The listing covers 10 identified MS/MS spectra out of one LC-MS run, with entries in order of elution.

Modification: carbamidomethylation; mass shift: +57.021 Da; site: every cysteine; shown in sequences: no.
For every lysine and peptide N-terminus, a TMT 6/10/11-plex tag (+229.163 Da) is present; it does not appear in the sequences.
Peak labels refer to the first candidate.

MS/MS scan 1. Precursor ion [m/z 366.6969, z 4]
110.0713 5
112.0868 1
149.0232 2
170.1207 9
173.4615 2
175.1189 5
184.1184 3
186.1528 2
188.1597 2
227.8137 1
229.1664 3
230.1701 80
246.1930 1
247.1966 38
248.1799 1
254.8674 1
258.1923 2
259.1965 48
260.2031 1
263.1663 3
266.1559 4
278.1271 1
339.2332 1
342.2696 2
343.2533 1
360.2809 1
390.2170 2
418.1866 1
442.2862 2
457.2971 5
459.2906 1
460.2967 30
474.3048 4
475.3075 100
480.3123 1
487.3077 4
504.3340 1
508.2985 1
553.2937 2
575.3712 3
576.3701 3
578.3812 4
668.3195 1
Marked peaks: 110.0713 = Imm-H, 112.0868 = Imm-R-NH3, 175.1189 = y(1), 184.1184 = b(1)++, 227.8137 = y(5)+++, 230.1701 = tag ion, 263.1663 = y(4)++, 266.1559 = y(6)+++, 339.2332 = a(1), 390.2170 = y(6)-NH3++, 508.2985 = y(4)-NH3, 553.2937 = b(3), 668.3195 = b(4)
Proposed peptide: HADDDRPPRR (prob. 90%)

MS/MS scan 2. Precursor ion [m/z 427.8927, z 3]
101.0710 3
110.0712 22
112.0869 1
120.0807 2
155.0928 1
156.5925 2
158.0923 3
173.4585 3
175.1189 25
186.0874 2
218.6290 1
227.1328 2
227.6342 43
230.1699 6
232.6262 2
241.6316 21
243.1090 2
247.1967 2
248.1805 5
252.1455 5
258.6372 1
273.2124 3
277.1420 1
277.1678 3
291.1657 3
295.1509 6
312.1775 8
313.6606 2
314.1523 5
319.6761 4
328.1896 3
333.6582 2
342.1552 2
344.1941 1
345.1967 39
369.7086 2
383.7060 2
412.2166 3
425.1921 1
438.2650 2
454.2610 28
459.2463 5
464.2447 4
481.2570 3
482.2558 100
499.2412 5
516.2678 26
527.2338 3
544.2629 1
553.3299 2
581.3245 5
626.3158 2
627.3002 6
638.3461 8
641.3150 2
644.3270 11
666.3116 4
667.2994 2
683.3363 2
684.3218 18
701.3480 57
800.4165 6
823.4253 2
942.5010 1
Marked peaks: 101.0710 = Imm-Q, 110.0712 = Imm-H, 112.0869 = Imm-R-NH3, 120.0807 = Imm-F, 156.5925 = y(2)++, 158.0923 = y(1)-NH3, 175.1189 = y(1), 186.0874 = internal-GQ, 230.1699 = tag ion, 232.6262 = b(2)-H2O++, 241.6316 = b(2)++, 243.1090 = internal-GQG, 258.6372 = y(4)++, 291.1657 = b(3)++, 295.1509 = y(2)-NH3, 312.1775 = y(2), 314.1523 = y(5)-NH3++, 319.6761 = b(4)++, 342.1552 = internal-GFH, 345.1967 = b(1), 383.7060 = b(5)++, 412.2166 = b(6)++, 454.2610 = a(2), 459.2463 = y(3), 464.2447 = b(2)-H2O, 482.2558 = b(2), 499.2412 = y(4)-NH3, 516.2678 = y(4), 553.3299 = a(3), 581.3245 = b(3), 627.3002 = y(5)-NH3, 638.3461 = b(4), 644.3270 = y(5), 684.3218 = y(6)-NH3, 701.3480 = y(6), 800.4165 = y(7), 823.4253 = b(6)
Proposed peptide: DHVGQGFHR (prob. 99%)

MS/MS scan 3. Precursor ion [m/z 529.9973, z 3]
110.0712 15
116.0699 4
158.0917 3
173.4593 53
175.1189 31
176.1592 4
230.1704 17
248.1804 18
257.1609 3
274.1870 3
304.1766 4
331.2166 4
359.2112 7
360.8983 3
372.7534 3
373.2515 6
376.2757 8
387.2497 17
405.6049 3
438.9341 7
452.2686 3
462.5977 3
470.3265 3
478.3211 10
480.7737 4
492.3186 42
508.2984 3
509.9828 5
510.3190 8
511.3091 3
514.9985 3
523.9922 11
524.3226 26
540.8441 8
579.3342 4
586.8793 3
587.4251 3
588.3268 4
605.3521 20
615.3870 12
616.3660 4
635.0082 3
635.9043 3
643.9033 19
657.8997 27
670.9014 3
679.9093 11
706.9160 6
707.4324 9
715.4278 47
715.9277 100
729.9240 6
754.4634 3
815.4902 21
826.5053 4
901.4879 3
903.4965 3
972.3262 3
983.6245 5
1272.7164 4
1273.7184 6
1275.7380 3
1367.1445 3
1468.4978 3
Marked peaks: 110.0712 = Imm-H, 158.0917 = y(1)-NH3, 175.1189 = y(1), 230.1704 = tag ion, 257.1609 = y(2)-NH3, 274.1870 = y(2), 331.2166 = a(1), 359.2112 = b(1), 387.2497 = b(3)++, 492.3186 = b(5)++, 508.2984 = y(4), 523.9922 = parent-H2O+++, 524.3226 = parent-NH3+++, 540.8441 = b(6)++, 586.8793 = y(8)++, 588.3268 = y(5)-NH3, 605.3521 = y(5), 615.3870 = y(9)++, 657.8997 = b(8)++, 707.4324 = b(9)++, 815.4902 = y(7), 983.6245 = b(5)
Proposed peptide: EGKPLPPHVR (prob. 99%)

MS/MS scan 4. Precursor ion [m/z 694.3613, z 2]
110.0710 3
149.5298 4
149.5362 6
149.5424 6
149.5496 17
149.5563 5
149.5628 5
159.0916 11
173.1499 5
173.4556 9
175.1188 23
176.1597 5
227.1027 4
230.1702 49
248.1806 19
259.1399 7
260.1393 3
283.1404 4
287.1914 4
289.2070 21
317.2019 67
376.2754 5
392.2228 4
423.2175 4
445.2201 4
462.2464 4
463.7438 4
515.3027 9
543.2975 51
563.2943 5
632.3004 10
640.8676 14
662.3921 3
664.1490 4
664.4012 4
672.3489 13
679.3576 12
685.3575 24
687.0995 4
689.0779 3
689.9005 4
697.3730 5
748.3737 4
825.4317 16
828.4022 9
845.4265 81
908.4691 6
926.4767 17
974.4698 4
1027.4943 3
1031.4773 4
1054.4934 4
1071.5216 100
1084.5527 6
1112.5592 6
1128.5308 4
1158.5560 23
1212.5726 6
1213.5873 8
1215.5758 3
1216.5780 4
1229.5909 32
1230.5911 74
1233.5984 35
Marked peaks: 159.0916 = Imm-W, 175.1188 = y(1), 227.1027 = internal-PE, 230.1702 = tag ion, 259.1399 = y(2)-NH3, 283.1404 = internal-PGQ, 289.2070 = a(1), 317.2019 = b(1), 423.2175 = y(7)++, 445.2201 = y(3)-NH3, 462.2464 = y(3), 515.3027 = a(3), 543.2975 = b(3), 563.2943 = y(4), 679.3576 = b(5)-H2O, 685.3575 = parent-H2O++, 697.3730 = b(5), 748.3737 = y(6), 825.4317 = b(6), 828.4022 = y(7)-NH3, 845.4265 = y(7), 908.4691 = b(7)-H2O, 926.4767 = b(7), 974.4698 = y(8), 1054.4934 = y(9)-NH3, 1071.5216 = y(9), 1112.5592 = b(8)
Proposed peptide: SPEPGQTWTR (prob. 99%)

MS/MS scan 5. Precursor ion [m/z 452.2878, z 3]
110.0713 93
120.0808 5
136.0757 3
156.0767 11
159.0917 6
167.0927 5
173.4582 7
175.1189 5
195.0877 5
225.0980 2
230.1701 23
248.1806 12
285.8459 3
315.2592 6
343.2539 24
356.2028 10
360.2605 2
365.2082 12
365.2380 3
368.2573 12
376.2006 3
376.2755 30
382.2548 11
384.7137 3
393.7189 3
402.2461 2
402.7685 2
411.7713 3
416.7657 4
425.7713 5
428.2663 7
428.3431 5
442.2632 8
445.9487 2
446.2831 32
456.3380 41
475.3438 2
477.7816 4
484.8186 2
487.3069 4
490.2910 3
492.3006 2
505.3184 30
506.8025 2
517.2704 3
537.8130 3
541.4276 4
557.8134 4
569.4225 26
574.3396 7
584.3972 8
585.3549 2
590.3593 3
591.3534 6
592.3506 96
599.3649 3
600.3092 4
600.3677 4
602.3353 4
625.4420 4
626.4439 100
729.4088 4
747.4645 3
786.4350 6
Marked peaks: 110.0713 = Imm-H, 167.0927 = internal-GH-CO, 195.0877 = internal-GH, 225.0980 = internal-HS, 230.1701 = tag ion, 315.2592 = a(1), 343.2539 = b(1), 356.2028 = y(4)-H2O++, 365.2082 = y(4)++, 376.2755 = y(1), 382.2548 = b(5)++, 384.7137 = y(5)-H2O++, 393.7189 = y(5)++, 416.7657 = b(6)-H2O++, 425.7713 = b(6)++, 428.3431 = a(2), 446.2831 = parent-H2O+++, 456.3380 = b(2), 487.3069 = y(2)-H2O, 490.2910 = b(7)++, 505.3184 = y(2), 506.8025 = y(7)++, 541.4276 = a(3), 569.4225 = b(3), 574.3396 = y(3)-H2O, 592.3506 = y(3), 626.4439 = b(4), 729.4088 = y(4), 786.4350 = y(5)
Proposed peptide: LLLGHSEK (prob. 99%)

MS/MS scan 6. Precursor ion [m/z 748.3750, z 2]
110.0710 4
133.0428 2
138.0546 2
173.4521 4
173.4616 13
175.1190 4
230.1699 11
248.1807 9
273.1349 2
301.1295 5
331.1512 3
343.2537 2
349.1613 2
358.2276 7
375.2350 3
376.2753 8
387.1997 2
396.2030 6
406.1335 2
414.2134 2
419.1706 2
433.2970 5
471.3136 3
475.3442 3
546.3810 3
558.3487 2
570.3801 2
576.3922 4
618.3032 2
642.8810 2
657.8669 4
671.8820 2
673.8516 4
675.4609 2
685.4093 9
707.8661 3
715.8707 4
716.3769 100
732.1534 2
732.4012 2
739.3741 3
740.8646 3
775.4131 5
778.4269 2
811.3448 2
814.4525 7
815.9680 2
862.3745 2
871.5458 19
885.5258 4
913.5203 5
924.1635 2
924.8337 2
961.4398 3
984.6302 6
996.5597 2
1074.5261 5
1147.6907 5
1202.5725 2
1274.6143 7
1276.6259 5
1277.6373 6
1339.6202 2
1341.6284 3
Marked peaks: 133.0428 = Imm-C(cam), 175.1190 = y(1), 230.1699 = tag ion, 358.2276 = b(1), 419.1706 = y(3)-NH3, 471.3136 = b(2), 570.3801 = b(3), 618.3032 = y(5)-CH4SO, 685.4093 = b(4), 716.3769 = parent-CH4SO++, 739.3741 = parent-H2O++, 811.3448 = y(6), 814.4525 = b(5), 862.3745 = y(7)-CH4SO, 885.5258 = a(6), 913.5203 = b(6), 961.4398 = y(8)-CH4SO, 996.5597 = b(7)-CH4SO, 1074.5261 = y(9)-CH4SO, 1202.5725 = b(8)-H2O
Proposed peptide: QLVDEVM[Oxidation]CTR (prob. 90%)

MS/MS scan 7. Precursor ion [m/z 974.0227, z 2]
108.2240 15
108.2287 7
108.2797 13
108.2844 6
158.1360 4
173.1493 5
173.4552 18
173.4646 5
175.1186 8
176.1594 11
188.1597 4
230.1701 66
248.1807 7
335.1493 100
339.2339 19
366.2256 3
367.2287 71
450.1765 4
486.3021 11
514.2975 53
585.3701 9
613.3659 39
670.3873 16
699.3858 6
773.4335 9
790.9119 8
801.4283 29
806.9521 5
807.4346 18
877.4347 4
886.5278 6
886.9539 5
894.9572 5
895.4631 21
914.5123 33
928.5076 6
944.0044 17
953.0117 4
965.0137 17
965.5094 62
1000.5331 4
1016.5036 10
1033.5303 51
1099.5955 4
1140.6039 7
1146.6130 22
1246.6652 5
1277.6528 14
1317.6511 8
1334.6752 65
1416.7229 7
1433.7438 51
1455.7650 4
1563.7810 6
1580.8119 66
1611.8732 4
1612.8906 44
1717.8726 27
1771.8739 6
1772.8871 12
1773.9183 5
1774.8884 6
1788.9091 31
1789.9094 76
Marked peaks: 175.1186 = y(1), 230.1701 = tag ion, 335.1493 = y(2), 339.2339 = a(1), 367.2287 = b(1), 450.1765 = y(3), 486.3021 = a(2), 514.2975 = b(2), 585.3701 = a(3), 613.3659 = b(3), 670.3873 = b(4), 699.3858 = internal-PEKD, 773.4335 = a(5), 790.9119 = y(11)++, 801.4283 = b(5), 806.9521 = b(10)++, 807.4346 = y(4), 914.5123 = b(6), 965.0137 = parent-H2O++, 965.5094 = parent-NH3++, 1016.5036 = y(6)-NH3, 1033.5303 = y(6), 1140.6039 = b(8), 1146.6130 = y(7), 1277.6528 = y(8), 1317.6511 = y(9)-NH3, 1334.6752 = y(9), 1416.7229 = y(10)-NH3, 1433.7438 = y(10), 1563.7810 = y(11)-NH3, 1580.8119 = y(11), 1612.8906 = b(10)
Proposed peptide: HFVGMLPEKDCR (prob. 99%)

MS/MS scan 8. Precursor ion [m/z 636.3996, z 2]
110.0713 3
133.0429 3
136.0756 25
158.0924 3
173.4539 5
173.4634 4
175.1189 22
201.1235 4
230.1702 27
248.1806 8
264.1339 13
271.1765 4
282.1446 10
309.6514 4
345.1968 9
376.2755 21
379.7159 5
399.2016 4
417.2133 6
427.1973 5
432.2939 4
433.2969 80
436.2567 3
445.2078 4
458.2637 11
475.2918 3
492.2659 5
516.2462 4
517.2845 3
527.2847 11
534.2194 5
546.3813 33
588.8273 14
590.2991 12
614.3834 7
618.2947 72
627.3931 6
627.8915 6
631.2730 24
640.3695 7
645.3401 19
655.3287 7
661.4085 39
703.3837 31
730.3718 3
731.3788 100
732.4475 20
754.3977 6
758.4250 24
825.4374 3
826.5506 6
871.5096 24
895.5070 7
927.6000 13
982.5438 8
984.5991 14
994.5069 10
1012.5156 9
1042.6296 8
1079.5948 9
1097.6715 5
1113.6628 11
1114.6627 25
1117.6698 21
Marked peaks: 158.0924 = y(1)-NH3, 175.1189 = y(1), 230.1702 = tag ion, 271.1765 = y(2)-NH3, 345.1968 = b(1), 517.2845 = b(3), 627.3931 = parent-H2O++, 627.8915 = parent-H2O++ isotope, 645.3401 = b(4), 758.4250 = b(5), 826.5506 = y(7), 871.5096 = b(6), 927.6000 = y(8), 984.5991 = b(7), 1097.6715 = b(8)
Proposed peptide: DTAQILLLR (prob. 99%)

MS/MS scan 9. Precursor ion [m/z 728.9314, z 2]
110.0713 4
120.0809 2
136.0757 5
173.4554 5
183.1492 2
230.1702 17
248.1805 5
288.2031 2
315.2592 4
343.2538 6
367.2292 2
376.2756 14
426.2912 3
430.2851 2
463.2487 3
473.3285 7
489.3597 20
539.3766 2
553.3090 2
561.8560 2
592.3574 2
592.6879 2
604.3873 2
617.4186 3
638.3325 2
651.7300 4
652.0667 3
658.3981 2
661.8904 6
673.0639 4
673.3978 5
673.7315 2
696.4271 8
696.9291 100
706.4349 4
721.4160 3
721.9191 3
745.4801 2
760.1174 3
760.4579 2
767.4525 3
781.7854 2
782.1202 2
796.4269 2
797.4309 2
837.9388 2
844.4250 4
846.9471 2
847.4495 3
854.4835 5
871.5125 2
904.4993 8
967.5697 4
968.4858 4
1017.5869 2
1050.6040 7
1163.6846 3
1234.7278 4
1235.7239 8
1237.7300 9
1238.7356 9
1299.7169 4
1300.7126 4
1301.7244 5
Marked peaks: 136.0757 = Imm-Y, 230.1702 = tag ion, 315.2592 = a(1), 343.2538 = b(1), 376.2756 = y(1), 426.2912 = b(2)-CH4SO, 489.3597 = y(2), 539.3766 = b(3)-CH4SO, 604.3873 = y(3), 696.9291 = parent-CH4SO++, 767.4525 = y(4), 854.4835 = y(5), 904.4993 = b(6)-CH4SO, 967.5697 = y(6), 1017.5869 = b(7)-CH4SO, 1050.6040 = y(7)-CH4SO
Proposed peptide: LM[Oxidation]LSYDLK (prob. 99%)

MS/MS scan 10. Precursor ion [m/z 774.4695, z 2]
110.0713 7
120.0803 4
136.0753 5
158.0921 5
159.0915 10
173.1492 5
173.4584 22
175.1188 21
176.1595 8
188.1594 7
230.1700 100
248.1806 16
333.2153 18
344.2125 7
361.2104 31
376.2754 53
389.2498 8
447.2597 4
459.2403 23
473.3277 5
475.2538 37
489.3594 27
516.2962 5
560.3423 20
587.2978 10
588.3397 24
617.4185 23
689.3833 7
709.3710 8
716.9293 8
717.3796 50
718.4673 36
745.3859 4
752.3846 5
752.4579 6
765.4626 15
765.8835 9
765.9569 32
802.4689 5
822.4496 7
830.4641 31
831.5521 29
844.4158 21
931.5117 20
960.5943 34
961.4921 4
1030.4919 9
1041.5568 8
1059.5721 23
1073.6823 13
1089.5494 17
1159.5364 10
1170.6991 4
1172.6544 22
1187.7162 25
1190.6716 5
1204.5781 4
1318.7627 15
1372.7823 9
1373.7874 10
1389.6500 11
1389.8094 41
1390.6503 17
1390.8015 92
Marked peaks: 230.1700 = tag ion, 333.2153 = a(1), 361.2104 = b(1), 376.2754 = y(1), 447.2597 = a(2), 475.2538 = b(2), 489.3594 = y(2), 560.3423 = a(3), 588.3397 = b(3), 617.4185 = y(3), 689.3833 = a(4), 717.3796 = b(4), 718.4673 = y(4), 765.4626 = parent-H2O++, 765.9569 = parent-NH3++, 802.4689 = a(5), 830.4641 = b(5), 831.5521 = y(5), 931.5117 = b(6), 960.5943 = y(6), 1041.5568 = b(7)-H2O, 1059.5721 = b(7), 1073.6823 = y(7), 1170.6991 = y(8)-NH3, 1172.6544 = b(8), 1187.7162 = y(8)
Proposed peptide: MNIELTQLK (prob. 99%)

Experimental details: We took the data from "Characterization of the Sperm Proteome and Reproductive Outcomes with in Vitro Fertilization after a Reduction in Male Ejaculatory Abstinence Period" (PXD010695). The origin of the sample is Homo sapiens. The sample: material: sperm from semen; clinical group: normal. The proteins underwent trypsin digestion. How were the spectra acquired? On Orbitrap Fusion, using HCD.